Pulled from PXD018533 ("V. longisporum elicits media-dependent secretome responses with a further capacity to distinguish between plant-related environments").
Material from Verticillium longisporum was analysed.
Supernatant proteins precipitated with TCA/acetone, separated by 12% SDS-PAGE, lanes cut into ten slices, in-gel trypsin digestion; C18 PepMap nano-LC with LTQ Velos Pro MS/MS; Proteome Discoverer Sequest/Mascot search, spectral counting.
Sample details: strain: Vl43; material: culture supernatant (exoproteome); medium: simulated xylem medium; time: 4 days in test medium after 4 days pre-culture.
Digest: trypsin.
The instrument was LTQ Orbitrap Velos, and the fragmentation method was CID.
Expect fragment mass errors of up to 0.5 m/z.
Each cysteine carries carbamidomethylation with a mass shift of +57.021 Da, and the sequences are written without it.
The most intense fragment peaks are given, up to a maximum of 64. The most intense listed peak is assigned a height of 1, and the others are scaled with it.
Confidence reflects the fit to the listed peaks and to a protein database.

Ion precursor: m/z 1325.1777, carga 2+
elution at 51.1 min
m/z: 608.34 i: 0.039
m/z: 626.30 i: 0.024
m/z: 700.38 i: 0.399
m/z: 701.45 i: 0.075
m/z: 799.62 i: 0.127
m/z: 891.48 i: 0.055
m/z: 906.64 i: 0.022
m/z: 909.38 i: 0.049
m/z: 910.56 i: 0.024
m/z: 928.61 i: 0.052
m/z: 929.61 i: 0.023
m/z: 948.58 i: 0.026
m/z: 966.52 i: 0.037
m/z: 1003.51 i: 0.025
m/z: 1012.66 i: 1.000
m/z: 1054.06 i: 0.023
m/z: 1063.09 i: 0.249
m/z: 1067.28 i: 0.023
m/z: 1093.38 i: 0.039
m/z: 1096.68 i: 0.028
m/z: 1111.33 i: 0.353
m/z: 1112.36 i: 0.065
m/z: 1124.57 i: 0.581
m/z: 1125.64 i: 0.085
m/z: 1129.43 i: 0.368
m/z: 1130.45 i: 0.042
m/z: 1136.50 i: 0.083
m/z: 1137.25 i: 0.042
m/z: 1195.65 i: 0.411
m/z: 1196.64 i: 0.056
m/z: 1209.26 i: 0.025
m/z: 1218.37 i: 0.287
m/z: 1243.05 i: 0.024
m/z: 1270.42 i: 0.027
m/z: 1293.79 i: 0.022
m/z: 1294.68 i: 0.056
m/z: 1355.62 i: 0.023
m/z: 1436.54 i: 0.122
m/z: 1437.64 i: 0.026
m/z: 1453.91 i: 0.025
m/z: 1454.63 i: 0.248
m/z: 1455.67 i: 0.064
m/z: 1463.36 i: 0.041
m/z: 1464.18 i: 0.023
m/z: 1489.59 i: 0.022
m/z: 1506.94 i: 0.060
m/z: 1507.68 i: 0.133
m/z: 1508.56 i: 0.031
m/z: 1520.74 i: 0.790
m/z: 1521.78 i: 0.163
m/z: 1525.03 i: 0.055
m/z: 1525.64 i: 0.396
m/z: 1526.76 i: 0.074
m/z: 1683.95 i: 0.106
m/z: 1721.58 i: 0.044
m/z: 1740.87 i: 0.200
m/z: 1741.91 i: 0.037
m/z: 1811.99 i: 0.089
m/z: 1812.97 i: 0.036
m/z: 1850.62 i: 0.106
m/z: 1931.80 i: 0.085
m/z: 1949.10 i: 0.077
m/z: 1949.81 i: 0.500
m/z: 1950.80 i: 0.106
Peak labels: 700.38 is y7, 928.61 is y9 +EV, 1124.57 is y11 +PV, 1195.65 is y12 +A, 1294.68 is y13 +V, 1520.74 is y15 +PE, 1683.95 is y16 +Y, 1740.87 is y17 +G, 1811.99 is y18 +A, 906.64 is y18++, 1012.66 is y20++ +PN[+0.9840], 1063.09 is y21++ +T, 1136.50 is y22++ +F, 1218.37 is y23++ +Y, 626.30 is b5, 909.38 is b8 +PN[+0.9840]A, 966.52 is b9 +G, 1129.43 is b10 +Y, 1355.62 is b12 +PE, 1454.63 is b13 +V, 1525.64 is b14 +A, 1949.81 is b18, 1003.51 is y20-H2O++, 608.34 is b5-H2O, 891.48 is b8-H2O, 1111.33 is b10-H2O, 1436.54 is b13-H2O, 1507.68 is b14-H2O, 1931.80 is b18-H2O, 701.45 is y7 isotope, 910.56 is b8 isotope, 929.61 is y9 isotope, 1125.64 is y11 isotope, 1130.45 is b10 isotope, 1196.64 is y12 isotope, 1455.67 is b13 isotope, 1521.78 is y15 isotope, 1526.76 is b14 isotope, 1741.91 is y17 isotope, 1812.97 is y18 isotope, 1950.80 is b18 isotope
Candidates:
* TIYFTPN[+0.9840]AGYPEVAPVEVPAGQSIK, probability 0.95
Theoretical neutral mass: 2648.3374 Da